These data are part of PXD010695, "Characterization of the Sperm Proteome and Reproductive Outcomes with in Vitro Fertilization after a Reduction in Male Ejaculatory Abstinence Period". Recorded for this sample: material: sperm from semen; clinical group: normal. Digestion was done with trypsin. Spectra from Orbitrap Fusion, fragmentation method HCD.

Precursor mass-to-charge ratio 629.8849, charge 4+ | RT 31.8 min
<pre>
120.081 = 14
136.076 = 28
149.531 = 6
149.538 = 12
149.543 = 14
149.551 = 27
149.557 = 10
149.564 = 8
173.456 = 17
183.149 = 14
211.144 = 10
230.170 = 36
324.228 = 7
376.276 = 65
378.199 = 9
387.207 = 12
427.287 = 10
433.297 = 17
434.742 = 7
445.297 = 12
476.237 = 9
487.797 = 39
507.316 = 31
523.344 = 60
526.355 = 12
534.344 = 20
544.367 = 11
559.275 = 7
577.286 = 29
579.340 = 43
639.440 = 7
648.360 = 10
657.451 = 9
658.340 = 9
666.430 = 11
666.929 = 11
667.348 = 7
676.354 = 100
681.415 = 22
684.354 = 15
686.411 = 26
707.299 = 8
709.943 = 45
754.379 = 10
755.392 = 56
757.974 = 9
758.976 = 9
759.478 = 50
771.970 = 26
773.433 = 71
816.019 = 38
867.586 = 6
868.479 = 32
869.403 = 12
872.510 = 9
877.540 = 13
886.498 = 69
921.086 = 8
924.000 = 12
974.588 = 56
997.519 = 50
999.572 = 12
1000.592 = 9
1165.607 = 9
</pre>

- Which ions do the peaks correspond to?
  y1 +K(+229.16) = 376.276, y2 +G = 433.297, y3 +T = 534.344, y4 +F = 681.415, y6 +PV = 877.540, y7 +P = 974.588, y7^2+ = 487.797, y8^2+ +K(+229.16) = 666.430, y9^2+ +S = 709.943, y10^2+ +V = 759.478, y11^2+ +L = 816.019, y13^2+ +PI = 921.086, b2 +(+229.16)-DM = 476.237, b3 +T = 577.286, b4 +V = 676.354, b6 +PI = 886.498, b7 +L = 999.572, b10^2+ +VSK(+229.16) = 771.970, b3-H2O = 559.275, b4-H2O = 658.340, b5-H2O = 755.392, b6-H2O = 868.479, a4 = 648.360, internal PI-CO = 183.149, internal PI = 211.144, internal PIL = 324.228, internal SK(+229.16)-H2O = 427.287, internal SK(+229.16) = 445.297, internal VSK(+229.16)-H2O = 526.355, internal VSK(+229.16) = 544.367, internal LVSK(+229.16) = 657.451, internal PILVSK(+229.16) = 867.586, immonium F = 120.081, tag ion = 230.170, y8^2+ M+1 = 666.929

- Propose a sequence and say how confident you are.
  1) (+229.16)-DMTVPILVSK(+229.16)PPVFTGK(+229.16): almost certain